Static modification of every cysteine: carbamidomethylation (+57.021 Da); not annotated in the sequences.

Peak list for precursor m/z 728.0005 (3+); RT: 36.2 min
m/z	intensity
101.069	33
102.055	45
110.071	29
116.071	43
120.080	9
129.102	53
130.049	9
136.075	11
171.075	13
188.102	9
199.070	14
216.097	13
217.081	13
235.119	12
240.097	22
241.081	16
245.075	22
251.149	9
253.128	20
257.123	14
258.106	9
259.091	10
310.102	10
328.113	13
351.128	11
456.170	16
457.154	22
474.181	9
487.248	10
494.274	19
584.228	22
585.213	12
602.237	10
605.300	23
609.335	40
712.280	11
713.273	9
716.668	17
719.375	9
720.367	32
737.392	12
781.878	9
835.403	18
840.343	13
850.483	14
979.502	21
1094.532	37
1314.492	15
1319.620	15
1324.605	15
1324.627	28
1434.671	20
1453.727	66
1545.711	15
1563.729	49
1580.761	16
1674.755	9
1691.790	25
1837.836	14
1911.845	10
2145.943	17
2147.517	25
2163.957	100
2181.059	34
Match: QSEEQQQTEDELQDKIHP (confidence 0.99)
Modifications: none | Formula: C89H140N26O38 | Share of listed intensity explained: 62% | Bonds covered: 12 of 17 | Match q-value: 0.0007 | Protein match: Beta-casein (CSN2, P02666) | Residues: 49-66 | Precursor neutral mass: 2180.980 Da | Order taken from the database: Q1-S2, T8-E9, D14-I16
Fragment assignments:
a(1) 101.069
E immonium 102.055
H immonium 110.071
y(1) 116.071
a(2) 188.102
b(2)-NH3 199.070
b(2) 216.097
SE internal 217.081
y(2)-H2O 235.119
EQ-H2O internal 240.097
EE-H2O internal 241.081
ED internal 245.075
IH internal 251.149
y(2) 253.128
QQ internal 257.123
EQ internal 258.106
EE internal 259.091
b(3)-NH3 328.113
b(4)-H2O 456.170
b(4)-NH3 457.154
b(4) 474.181
b(5)-H2O 584.228
b(5)-NH3 585.213
b(5) 602.237
y(5) 609.335
b(6)-H2O 712.280
b(6)-NH3 713.273
y(6)-H2O 719.375
y(6)-NH3 720.367
y(6) 737.392
y(13)-H2O^2 781.878
b(7)-H2O 840.343
y(7) 850.483
y(8) 979.502
y(9) 1094.532
b(11)-H2O 1314.492
y(11) 1324.627
y(12)-H2O 1434.671
y(13)-NH3 1563.729
y(13) 1580.761
y(14)-NH3 1691.790
y(15) 1837.836
b(16)-H2O 1911.845

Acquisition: This one is from Mus musculus. Sample details: extract: 80% acetonitrile supernatant, HLB solid phase extraction, reduced and alkylated peptides. Which protease was used? None; the peptides were measured undigested. Which instrument? Q Exactive.